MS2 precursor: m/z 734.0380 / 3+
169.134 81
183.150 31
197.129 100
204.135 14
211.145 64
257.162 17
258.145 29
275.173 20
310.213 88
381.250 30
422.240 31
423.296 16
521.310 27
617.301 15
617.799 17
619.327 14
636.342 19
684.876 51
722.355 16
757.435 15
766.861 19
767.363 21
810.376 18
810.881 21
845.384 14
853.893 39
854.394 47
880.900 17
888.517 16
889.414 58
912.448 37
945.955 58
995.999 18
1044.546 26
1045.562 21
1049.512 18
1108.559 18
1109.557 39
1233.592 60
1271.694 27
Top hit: IPVIASSGAGNPSHFEDVFQK
Reliability: confident
Elemental formula: C99H150N26O31
Calculated monoisotopic mass: 2199.0960 Da
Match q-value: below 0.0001
Source protein: Imidazole glycerol phosphate synthase hisHF (FUG_LOCUS179030, A0A2H3GXZ0)
Organism: Gibberella zeae
Measured neutral mass: 2199.092 Da
Identified fragments: 197.129: PV internal | 310.213: b3 | 169.134: PV-CO internal | 211.145: b2 | 1233.592: y10 | 945.955: y18++ | 889.414: y17++ | 854.394: y16++ isotope | 853.893: y16++ | 912.448: y7 | 422.240: y3 | 183.150: a2 | 381.250: PVIA internal | 258.145: y2-NH3 | 521.310: y4 | 810.881: y15++ isotope | 767.363: y14++ isotope | 275.173: y2 | 636.342: y5 | 766.861: y14++ | 810.376: y15++ | 1049.512: y8 | 617.799: y10++ isotope | 257.162: y2-H2O | 880.900: y17-NH3++ | 423.296: b4 | 617.301: y10++ | 845.384: y16-NH3++

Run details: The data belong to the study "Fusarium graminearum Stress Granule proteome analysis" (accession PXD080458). The analysed material came from Fusarium graminearum. Sample details: extract: stress granule-enriched fraction. Protease: trypsin. Measurements were performed with Q Exactive as the instrument.